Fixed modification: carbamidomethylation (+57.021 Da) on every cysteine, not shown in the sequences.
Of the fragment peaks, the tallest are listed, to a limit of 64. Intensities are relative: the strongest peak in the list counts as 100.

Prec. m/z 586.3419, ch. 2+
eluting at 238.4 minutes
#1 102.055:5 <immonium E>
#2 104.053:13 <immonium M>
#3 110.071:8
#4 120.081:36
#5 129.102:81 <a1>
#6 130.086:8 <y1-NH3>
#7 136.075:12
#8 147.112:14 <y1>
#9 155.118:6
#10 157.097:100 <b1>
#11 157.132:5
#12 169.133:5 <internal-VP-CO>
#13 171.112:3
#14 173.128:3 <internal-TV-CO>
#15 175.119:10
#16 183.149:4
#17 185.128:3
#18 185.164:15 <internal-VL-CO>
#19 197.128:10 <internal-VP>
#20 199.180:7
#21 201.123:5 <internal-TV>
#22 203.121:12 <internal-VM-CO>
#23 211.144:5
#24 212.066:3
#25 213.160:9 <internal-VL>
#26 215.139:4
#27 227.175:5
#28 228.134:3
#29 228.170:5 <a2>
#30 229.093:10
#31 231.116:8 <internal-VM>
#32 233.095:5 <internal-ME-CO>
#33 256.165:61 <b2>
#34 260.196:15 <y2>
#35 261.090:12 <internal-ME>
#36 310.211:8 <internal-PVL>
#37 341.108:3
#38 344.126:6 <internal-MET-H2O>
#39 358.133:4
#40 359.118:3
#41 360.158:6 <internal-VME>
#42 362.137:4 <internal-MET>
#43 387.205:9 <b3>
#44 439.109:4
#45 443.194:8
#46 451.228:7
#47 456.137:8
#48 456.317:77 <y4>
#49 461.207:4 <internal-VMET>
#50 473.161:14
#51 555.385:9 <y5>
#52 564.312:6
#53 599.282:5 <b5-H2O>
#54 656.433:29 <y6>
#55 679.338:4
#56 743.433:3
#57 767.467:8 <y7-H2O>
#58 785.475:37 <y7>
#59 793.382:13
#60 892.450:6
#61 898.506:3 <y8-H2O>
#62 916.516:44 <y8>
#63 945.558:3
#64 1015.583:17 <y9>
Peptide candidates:
- [+43.0058]-IVMETVPVLK [confident, 99%]
PTMs: carbamylation on the N-terminus
Elemental formula: C53H94N12O15S
Precursor mass error: +0.9 ppm
Matched intensity: 76%
Species: Homo sapiens
Residues the ladder does not order: P7-V8

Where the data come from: In terms of species, the sample is from Homo sapiens. Sample details: material: cell line; strain: 59M. Protease: trypsin. Fragmentation = HCD.